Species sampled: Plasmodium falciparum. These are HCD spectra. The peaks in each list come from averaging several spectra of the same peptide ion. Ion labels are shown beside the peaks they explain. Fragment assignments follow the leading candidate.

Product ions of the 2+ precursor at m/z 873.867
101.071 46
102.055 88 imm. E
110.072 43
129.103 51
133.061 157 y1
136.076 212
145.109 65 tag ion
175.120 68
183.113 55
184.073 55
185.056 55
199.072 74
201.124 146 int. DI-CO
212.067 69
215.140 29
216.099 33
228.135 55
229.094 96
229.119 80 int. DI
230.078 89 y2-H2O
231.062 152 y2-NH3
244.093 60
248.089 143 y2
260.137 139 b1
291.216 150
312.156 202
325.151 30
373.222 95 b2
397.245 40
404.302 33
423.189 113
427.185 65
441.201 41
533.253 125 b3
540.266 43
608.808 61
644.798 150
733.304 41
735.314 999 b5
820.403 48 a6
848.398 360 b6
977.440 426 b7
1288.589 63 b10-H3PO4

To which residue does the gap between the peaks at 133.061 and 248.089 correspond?
The gap equals 115.028 and corresponds to aspartate (D), which has a residue mass of 115.027.

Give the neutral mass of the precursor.
(m/z − 1.00728) × 2 = 1745.719 Da.

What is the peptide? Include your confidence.
- (itraq4)-DIC(cam)SDIELT(ph)DIDN (99%)

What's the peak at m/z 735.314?
Ion: b5. m/z: 735.314. Corresponds to the first 5 residues (DICSD), charge 1+.

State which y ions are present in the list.
y1 and y2.

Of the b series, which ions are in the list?
b1, b2, b3, b5, b6 and b7.